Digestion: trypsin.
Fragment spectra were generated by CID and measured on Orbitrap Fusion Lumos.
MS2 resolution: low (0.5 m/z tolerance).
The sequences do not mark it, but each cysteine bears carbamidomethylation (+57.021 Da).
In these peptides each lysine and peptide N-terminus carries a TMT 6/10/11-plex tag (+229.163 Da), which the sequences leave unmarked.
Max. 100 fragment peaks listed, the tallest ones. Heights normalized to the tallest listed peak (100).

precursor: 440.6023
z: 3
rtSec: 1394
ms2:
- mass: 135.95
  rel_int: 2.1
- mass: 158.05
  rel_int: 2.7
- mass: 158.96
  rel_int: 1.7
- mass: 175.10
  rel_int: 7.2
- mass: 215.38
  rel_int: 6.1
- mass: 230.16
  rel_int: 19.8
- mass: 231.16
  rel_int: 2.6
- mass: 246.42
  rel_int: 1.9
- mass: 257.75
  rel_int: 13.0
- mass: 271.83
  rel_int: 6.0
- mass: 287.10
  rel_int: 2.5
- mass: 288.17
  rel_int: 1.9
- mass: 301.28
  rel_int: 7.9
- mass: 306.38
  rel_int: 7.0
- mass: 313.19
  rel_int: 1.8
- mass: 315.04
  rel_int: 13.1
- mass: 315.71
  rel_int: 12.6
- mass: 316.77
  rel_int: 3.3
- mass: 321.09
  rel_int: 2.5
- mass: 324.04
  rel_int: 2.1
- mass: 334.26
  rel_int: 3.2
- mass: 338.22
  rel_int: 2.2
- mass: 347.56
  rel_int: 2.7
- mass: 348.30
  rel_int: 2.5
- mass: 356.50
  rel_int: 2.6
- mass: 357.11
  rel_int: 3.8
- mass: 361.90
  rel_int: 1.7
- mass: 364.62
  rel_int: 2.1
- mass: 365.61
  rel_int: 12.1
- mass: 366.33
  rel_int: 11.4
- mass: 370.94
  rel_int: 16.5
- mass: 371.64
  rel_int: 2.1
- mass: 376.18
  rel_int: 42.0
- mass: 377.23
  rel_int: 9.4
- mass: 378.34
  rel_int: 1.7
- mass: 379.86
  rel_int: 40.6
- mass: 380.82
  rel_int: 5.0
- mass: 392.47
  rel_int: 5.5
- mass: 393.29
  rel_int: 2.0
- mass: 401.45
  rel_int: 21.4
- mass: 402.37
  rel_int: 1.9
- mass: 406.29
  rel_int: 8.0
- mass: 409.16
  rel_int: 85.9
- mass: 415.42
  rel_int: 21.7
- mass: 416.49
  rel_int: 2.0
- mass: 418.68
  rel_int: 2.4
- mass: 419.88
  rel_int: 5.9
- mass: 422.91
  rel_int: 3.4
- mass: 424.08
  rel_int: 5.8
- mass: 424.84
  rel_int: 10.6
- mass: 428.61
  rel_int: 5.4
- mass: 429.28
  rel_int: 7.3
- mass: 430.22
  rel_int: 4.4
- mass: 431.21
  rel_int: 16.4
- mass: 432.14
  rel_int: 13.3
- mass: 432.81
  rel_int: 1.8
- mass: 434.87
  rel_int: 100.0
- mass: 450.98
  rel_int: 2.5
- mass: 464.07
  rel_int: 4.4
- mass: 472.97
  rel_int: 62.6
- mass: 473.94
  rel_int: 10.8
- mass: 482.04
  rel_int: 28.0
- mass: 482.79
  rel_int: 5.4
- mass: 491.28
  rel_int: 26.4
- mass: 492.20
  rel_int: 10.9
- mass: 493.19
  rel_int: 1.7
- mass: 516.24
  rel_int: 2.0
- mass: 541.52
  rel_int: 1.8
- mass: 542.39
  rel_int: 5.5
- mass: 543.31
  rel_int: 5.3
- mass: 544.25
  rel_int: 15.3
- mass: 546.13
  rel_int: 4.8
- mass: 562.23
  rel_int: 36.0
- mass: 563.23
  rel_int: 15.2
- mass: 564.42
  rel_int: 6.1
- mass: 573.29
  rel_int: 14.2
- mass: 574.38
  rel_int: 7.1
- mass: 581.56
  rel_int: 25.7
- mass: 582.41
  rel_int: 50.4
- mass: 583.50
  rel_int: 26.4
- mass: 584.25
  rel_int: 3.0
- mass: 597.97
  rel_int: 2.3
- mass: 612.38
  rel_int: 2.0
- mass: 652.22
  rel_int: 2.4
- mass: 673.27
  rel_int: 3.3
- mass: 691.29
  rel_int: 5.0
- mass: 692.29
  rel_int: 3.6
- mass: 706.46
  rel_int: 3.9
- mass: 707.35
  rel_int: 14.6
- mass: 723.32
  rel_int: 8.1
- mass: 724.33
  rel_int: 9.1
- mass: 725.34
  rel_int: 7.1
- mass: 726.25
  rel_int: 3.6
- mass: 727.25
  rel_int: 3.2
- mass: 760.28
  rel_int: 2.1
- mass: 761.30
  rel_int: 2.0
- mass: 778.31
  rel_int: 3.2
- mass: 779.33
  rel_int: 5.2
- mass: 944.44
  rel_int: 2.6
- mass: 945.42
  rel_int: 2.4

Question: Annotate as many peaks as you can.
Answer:
y1 +K: 376.18
y2 +D: 491.28
y4 +SL: 691.29
y5 +S: 778.31
y7++ +AL: 482.04
b1 +G: 287.10
b3 +AA: 429.28
b4 +L: 542.39
b5++ +S: 315.04
b7++ +SL: 415.42
b8 +D: 944.44
b8++: 472.97
b7-H2O++: 406.29
parent-H2O+++: 434.87
y1 M+1: 377.23
y2 M+1: 492.20

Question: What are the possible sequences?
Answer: GAALSSLDK
Assignment confidence: 99%

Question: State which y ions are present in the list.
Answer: y1, y2, y4, y5 and y7.

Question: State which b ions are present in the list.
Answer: b1, b3, b4, b5, b7 and b8.